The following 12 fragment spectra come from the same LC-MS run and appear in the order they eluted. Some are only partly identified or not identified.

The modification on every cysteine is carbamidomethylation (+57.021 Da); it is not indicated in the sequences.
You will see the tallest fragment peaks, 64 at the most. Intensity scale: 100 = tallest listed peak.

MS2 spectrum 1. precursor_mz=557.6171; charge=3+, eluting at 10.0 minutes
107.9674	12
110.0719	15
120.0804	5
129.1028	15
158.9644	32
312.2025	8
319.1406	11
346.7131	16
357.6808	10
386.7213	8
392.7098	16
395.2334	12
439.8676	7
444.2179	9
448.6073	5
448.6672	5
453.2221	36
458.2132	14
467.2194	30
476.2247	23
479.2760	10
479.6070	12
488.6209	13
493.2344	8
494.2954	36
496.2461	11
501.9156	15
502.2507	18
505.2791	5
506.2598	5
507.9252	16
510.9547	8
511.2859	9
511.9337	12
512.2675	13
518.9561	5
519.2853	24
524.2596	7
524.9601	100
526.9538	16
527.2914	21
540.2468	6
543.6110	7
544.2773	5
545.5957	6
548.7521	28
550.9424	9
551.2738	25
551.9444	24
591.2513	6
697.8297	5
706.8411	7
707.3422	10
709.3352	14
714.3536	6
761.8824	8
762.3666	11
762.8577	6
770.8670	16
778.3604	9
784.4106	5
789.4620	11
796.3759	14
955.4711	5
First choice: KQEGRDHDKSKGHF isolated at M+2, probability 35%
Peak annotations:
955.4711: y8+
706.8411: y12++
770.8670: y13++
714.3536: b6+
357.6808: b6++
697.8297: y12-H2O++
120.0804: b2-H2O++
550.9424: precursor-H2O+++
551.2738: precursor-NH3+++
110.0719: Imm-H
707.3422: y12++ iso1

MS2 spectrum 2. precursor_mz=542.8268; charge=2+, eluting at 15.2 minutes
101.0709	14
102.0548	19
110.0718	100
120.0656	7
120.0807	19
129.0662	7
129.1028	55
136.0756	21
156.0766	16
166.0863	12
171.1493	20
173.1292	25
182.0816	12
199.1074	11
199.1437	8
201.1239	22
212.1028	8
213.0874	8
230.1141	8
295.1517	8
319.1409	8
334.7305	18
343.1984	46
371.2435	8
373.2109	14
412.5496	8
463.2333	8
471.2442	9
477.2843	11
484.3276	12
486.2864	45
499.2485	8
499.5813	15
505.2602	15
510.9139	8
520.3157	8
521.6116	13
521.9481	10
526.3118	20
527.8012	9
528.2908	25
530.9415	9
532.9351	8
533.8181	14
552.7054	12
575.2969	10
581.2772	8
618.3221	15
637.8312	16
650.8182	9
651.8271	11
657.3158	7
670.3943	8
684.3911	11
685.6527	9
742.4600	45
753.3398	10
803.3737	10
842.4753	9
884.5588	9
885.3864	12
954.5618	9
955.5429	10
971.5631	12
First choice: KLSAPTIPEK isolated at M+1, probability 45%
Peak annotations:
373.2109: y3+
486.2864: y4+
684.3911: y6+
842.4753: y8+
955.5429: y9+
129.1028: y1-H2O+
533.8181: precursor-NH3++
102.0548: Imm-E

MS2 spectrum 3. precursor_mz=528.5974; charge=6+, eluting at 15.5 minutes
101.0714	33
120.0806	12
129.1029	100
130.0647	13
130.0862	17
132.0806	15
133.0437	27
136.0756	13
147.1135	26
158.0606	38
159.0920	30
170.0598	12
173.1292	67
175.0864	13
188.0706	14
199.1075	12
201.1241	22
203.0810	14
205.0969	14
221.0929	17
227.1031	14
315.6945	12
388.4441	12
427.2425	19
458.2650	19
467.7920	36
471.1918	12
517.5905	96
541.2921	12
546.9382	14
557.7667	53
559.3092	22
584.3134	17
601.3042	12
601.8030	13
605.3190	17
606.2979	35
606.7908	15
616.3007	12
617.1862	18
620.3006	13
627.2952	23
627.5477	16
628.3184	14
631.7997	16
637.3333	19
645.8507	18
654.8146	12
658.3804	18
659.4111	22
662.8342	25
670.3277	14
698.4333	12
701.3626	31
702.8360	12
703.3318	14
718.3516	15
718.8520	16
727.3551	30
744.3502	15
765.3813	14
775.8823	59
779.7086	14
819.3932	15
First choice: TVKETVCPRTTQQSPEDCDFKKDGLVK, probability 99%
Error: -0.9 ppm; Cleavages seen: 14 of 26; Species: Homo sapiens
Peak annotations:
147.1135: y1+
659.4111: y6+
467.7920: y8++
605.3190: y10++
662.8342: y11++
727.3551: y12++
775.8823: y13++
517.5905: y13+++
819.3932: y14++
201.1241: b2+
458.2650: b4+
559.3092: b5+
658.3804: b6+
637.3333: b11++
701.3626: b12++
129.1029: y1-H2O+
130.0862: y1-NH3+
718.3516: y12-H2O++
173.1292: a2+
199.1075: int. PE-CO
227.1031: int. PE
584.3134: int. PRTTQ
617.1862: int. PEDCD
101.0714: Imm-Q
120.0806: Imm-F
133.0437: Imm-C(cam)
718.8520: y12-H2O++ iso1

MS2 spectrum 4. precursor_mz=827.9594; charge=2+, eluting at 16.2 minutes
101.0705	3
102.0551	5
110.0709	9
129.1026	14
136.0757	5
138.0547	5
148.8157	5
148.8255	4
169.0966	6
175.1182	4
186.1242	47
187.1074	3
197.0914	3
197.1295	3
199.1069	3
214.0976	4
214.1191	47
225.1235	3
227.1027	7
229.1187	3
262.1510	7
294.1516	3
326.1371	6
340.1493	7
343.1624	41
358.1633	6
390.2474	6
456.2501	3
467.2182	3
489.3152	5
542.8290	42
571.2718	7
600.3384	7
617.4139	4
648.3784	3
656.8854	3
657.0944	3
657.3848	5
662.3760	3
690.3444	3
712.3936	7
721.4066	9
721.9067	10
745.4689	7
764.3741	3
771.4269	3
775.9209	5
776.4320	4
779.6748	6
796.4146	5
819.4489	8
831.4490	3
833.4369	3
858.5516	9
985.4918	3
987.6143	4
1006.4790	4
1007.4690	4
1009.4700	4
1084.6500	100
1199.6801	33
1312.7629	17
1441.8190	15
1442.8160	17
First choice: NVEIDPEIQKVKSR, probability 99%
Error: -0.4 ppm; Cleavages seen: 11 of 13; Species: Homo sapiens
Peak annotations:
175.1182: y1+
262.1510: y2+
390.2474: y3+
489.3152: y4+
617.4139: y5+
745.4689: y6+
858.5516: y7+
1084.6500: y9+
542.8290: y9++
1199.6801: y10+
600.3384: y10++
1312.7629: y11+
656.8854: y11++
1441.8190: y12+
721.4066: y12++
214.1191: b2+
343.1624: b3+
456.2501: b4+
571.2718: b5+
648.3784: y11-NH3++
712.3936: y12-H2O++
197.0914: b2-NH3+
326.1371: b3-NH3+
186.1242: a2+
819.4489: precursor-NH3++
199.1069: int. PE-CO
227.1027: int. PE
229.1187: int. VE
340.1493: int. EID-H2O
358.1633: int. EID
101.0705: Imm-Q
102.0551: Imm-E
657.3848: y11++ iso1
721.9067: y12++ iso1
1442.8160: y12+ iso1

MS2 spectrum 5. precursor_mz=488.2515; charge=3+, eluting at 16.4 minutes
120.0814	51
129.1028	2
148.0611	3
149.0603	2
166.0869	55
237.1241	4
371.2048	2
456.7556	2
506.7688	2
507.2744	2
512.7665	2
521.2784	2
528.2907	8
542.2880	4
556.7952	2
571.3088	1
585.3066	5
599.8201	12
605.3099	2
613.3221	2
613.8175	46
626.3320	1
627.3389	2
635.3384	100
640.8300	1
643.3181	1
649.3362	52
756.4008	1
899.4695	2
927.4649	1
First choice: VDRGAGSIREAGGAF, probability 99%
Error: +0.2 ppm; Cleavages seen: 9 of 14; Species: Homo sapiens
Peak annotations:
166.0869: y1+
237.1241: y2+
371.2048: b3+
643.3181: b7+
756.4008: b8+
456.7556: b9++
521.2784: b10++
556.7952: b11++
585.3066: b12++
613.8175: b13++
649.3362: b14++
512.7665: b10-NH3++
605.3099: b13-NH3++
120.0814: Imm-F

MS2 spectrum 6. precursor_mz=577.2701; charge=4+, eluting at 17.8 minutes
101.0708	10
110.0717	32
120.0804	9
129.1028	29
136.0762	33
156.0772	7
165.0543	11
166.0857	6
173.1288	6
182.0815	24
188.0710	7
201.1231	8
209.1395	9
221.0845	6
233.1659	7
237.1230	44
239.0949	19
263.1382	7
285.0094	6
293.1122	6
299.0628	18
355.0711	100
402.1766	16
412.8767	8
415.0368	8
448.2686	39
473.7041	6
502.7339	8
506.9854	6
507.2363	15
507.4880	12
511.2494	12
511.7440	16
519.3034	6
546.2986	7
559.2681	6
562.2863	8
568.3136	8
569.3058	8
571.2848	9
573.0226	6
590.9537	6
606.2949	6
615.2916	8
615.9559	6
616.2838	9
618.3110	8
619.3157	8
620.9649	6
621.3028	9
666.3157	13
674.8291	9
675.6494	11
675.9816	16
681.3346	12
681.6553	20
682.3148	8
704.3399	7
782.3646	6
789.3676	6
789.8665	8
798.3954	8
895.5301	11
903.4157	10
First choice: TYHVDINDHDWTRKSQQY, probability 90%
Error: +0.0 ppm; Cleavages seen: 8 of 17; Species: Homo sapiens
Peak annotations:
182.0815: y1+
606.2949: y9++
674.8291: y10++
789.3676: y12++
903.4157: y14++
402.1766: b3+
616.2838: b5+
666.3157: b16+++
293.1122: y2-NH3+
237.1230: a2+
573.0226: precursor-NH3++++
559.2681: int. DWTR
101.0708: Imm-Q
110.0717: Imm-H
136.0762: Imm-Y
789.8665: y12++ iso1

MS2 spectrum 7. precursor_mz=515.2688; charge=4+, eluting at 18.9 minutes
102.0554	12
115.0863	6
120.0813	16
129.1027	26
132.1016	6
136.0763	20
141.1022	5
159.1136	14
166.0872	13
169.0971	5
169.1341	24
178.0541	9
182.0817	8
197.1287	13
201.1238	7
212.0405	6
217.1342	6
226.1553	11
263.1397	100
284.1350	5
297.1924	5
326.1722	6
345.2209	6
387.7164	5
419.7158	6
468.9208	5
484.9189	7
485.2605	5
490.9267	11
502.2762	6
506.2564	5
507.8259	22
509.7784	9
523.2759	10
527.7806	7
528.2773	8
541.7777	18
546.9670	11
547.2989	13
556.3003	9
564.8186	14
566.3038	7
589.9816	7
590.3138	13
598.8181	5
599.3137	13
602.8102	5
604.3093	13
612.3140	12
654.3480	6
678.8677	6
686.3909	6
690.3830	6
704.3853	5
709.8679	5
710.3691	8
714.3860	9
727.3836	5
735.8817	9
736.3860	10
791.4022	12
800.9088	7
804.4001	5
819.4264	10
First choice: APKHKEM(+15.99)PFPKYPVEPF, probability 85% or APKH(+15.99)KEMPFPKYPVEPF, probability 10%
The doubt is over which residue is modified.
Error: +0.8 ppm; Cleavages seen: 11 of 16; Species: Bos taurus
Peak annotations (first sequence):
166.0872: y1+
263.1397: y2+
169.0971: b2+
297.1924: b3+
419.7158: b7++
541.7777: b9++
590.3138: b10++
654.3480: b11++
735.8817: b12++
490.9267: b12+++
523.2759: b13+++
556.3003: b14+++
599.3137: b15+++
804.4001: y13-NH3++
141.1022: a2+
326.1722: int. PVE
714.3860: int. PKYPVE
102.0554: Imm-E
120.0813: Imm-F
136.0763: Imm-Y
736.3860: b12++ iso1

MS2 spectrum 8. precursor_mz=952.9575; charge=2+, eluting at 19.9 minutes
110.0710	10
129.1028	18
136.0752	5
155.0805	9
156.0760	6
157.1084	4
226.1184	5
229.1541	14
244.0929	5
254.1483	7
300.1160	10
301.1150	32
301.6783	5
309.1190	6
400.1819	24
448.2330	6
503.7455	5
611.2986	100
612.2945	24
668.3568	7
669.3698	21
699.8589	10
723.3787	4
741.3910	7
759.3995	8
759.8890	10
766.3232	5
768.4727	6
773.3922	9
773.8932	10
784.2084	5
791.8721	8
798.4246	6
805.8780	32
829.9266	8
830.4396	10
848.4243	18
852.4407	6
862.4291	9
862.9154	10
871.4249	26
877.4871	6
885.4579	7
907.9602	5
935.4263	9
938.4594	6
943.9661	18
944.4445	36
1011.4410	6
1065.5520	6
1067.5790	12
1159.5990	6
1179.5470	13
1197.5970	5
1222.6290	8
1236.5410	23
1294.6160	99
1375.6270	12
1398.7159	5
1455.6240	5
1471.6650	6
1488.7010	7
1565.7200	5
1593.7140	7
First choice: (+42.01)-SGGGVIRGPAGNNDCRIY, probability 85%
Error: +2.4 ppm; Cleavages seen: 9 of 17; Species: Homo sapiens
Peak annotations:
611.2986: y4+
1011.4410: y8+
1236.5410: y11+
244.0929: b3+
301.1150: b4+
400.1819: b5+
669.3698: b7+
1065.5520: b12+
1294.6160: b14+
805.8780: b16++
862.4291: b17++
1375.6270: y12-NH3+
1488.7010: y13-NH3+
1593.7140: b16-NH3+
944.4445: precursor-NH3++
155.0805: int. GP
226.1184: int. GPA
136.0752: Imm-Y

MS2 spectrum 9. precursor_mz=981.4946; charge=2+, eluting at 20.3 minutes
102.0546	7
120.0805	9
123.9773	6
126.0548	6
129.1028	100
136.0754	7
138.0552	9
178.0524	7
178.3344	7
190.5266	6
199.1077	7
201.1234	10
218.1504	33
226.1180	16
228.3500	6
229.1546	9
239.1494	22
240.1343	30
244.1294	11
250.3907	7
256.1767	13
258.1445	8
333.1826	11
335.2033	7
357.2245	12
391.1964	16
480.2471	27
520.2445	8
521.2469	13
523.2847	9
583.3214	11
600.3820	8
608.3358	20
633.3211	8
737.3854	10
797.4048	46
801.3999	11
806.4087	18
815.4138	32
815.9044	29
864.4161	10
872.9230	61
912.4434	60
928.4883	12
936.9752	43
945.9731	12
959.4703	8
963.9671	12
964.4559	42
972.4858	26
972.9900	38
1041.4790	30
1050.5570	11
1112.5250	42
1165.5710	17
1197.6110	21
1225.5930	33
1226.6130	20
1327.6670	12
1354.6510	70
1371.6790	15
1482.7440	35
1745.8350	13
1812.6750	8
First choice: VRTPEVDDEALEKFDKA, probability 99%
Error: +0.2 ppm; Cleavages seen: 13 of 16; Species: Bos taurus
Peak annotations:
218.1504: y2+
333.1826: y3+
480.2471: y4+
608.3358: y5+
737.3854: y6+
1050.5570: y9+
1165.5710: y10+
256.1767: b2+
357.2245: b3+
583.3214: b5+
912.4434: b8+
1041.4790: b9+
521.2469: b9++
1112.5250: b10+
1225.5930: b11+
1354.6510: b12+
1482.7440: b13+
815.4138: b14++
872.9230: b15++
936.9752: b16++
201.1234: y2-NH3+
239.1494: b2-NH3+
806.4087: b14-H2O++
864.4161: b15-NH3++
1197.6110: a11+
972.4858: precursor-H2O++
972.9900: precursor-NH3++
199.1077: int. TP
240.1343: int. EK-H2O
244.1294: int. DK
258.1445: int. EK
391.1964: int. KFD
520.2445: int. EKFD
102.0546: Imm-E
120.0805: Imm-F

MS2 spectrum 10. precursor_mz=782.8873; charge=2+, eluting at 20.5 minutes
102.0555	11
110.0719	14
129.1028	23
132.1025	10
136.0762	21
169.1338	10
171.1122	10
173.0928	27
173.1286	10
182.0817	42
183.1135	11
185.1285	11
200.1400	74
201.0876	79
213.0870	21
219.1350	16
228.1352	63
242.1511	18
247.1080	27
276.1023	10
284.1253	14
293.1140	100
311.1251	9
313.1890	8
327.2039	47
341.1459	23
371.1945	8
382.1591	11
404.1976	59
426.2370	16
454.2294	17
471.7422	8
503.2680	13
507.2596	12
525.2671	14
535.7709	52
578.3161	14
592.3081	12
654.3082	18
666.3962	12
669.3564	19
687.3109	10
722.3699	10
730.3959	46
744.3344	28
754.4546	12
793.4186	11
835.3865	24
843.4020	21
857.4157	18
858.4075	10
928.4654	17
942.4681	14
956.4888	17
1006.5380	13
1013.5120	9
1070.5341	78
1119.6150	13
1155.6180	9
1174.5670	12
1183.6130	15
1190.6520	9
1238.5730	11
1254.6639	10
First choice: NLVKM(+15.99)GAPDAGLAEY, probability 99%
Error: -0.2 ppm; Cleavages seen: 9 of 14; Species: Homo sapiens
Peak annotations:
182.0817: y1+
311.1251: y2+
382.1591: y3+
835.3865: y8+
1238.5730: y12+
228.1352: b2+
327.2039: b3+
730.3959: b7+
942.4681: b9+
471.7422: b9++
1013.5120: b10+
507.2596: b10++
1070.5341: b11+
535.7709: b11++
1183.6130: b12+
592.3081: b12++
1254.6639: b13+
293.1140: y2-H2O+
666.3962: b7-CH4SO+
1006.5380: b11-CH4SO+
1119.6150: b12-CH4SO+
1190.6520: b13-CH4SO+
200.1400: a2+
1155.6180: a12+
171.1122: int. GL
173.0928: int. AE-CO
185.1285: int. LA
201.0876: int. AE
213.0870: int. PD
242.1511: int. AGL
276.1023: int. M(+15.99)GA
284.1253: int. APD
313.1890: int. AGLA
341.1459: int. GAPD
371.1945: int. GLAE
404.1976: int. KM(+15.99)GA
454.2294: int. PDAGL
525.2671: int. PDAGLA
102.0555: Imm-E
136.0762: Imm-Y

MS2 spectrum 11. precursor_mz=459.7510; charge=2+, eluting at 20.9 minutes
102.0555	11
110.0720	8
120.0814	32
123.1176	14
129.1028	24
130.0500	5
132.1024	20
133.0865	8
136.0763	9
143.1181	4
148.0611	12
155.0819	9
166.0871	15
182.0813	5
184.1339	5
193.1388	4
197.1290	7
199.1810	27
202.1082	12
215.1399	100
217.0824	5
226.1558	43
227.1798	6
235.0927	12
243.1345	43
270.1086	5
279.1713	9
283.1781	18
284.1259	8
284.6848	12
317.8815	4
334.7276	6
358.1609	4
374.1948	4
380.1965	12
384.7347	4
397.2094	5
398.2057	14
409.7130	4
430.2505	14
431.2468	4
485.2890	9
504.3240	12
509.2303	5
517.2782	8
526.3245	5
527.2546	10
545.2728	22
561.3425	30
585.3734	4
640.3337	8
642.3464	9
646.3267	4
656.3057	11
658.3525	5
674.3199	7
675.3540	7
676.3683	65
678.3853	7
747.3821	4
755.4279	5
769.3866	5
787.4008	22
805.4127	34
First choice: LEDGPKFL, probability 99%
Error: +1.8 ppm; Cleavages seen: 6 of 7
Peak annotations:
132.1024: y1+
279.1713: y2+
504.3240: y4+
561.3425: y5+
676.3683: y6+
805.4127: y7+
243.1345: b2+
358.1609: b3+
640.3337: b6+
787.4008: b7+
658.3525: y6-H2O+
769.3866: b7-H2O+
215.1399: a2+
155.0819: int. GP
226.1558: int. PK
270.1086: int. DGP
283.1781: int. GPK
398.2057: int. DGPK
102.0555: Imm-E
120.0814: Imm-F

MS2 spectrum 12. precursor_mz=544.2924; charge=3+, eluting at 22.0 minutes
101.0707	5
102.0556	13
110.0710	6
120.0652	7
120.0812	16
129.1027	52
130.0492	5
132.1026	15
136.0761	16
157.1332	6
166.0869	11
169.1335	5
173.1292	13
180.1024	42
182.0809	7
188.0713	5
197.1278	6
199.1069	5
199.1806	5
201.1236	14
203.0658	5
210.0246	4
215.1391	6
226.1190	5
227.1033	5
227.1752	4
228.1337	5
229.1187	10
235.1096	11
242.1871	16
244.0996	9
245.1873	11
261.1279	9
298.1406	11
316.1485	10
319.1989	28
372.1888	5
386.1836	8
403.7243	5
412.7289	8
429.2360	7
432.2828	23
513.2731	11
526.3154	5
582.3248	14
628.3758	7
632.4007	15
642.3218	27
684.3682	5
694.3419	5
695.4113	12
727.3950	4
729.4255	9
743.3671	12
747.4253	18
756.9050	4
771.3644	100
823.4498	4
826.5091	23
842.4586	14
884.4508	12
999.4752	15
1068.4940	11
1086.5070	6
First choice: AIRGDEELDSLIKAT, probability 99%
Error: -1.2 ppm; Cleavages seen: 9 of 14
Peak annotations:
120.0652: y1+
319.1989: y3+
432.2828: y4+
632.4007: y6+
747.4253: y7+
513.2731: b5+
642.3218: b6+
771.3644: b7+
386.1836: b7++
884.4508: b8+
999.4752: b9+
1086.5070: b10+
102.0556: y1-H2O+
729.4255: y7-H2O+
1068.4940: b10-H2O+
157.1332: a2+
743.3671: a7+
298.1406: int. LDS-H2O
316.1485: int. LDS
429.2360: int. LDSL

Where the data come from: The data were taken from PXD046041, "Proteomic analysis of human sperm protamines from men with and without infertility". The sample comes from Homo sapiens. The study assesses protamine isoforms and post-translational modifications in human sperm to find how they differ in infertile men with reduced sperm motility or low sperm count. Sperm from fertile normozoospermic men, infertile asthenozoospermic men and infertile oligoasthenoteratozoospermic men were analysed by top-down and bottom-up LC-MS. These bottom-up runs digest gel-isolated protamine bands with trypsin, chymotrypsin or elastase. Protease for the digest: chymotrypsin. The mass spectrometer was Orbitrap Fusion Lumos.